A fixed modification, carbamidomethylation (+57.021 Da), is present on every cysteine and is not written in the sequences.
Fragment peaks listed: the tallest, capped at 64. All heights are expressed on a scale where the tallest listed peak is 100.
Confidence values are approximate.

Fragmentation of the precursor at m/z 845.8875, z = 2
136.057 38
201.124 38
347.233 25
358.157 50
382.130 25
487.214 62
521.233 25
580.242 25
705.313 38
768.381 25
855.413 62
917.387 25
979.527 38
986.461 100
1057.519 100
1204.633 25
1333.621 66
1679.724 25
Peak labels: y3 (347.23); y6 (768.38); y7 (855.41); y8 (986.46); y11 (1333.62); b3 (358.16); b4 (487.21); b6 (705.31); a2 (201.12)
Ranking:
- DLEEFAMSYEESLK, 0.90
Molecular formula: C74H111N15O28S | Calculated monoisotopic mass: 1689.7444 Da | Mass error: +9.5 ppm | Bond coverage: 6 of 13 | Species: Escherichia coli

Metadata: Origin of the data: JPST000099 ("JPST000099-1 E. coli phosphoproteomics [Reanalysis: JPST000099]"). The sample was prepared from Escherichia coli. Proteins were proteolysed with trypsin. Spectra were acquired on TripleTOF 5600.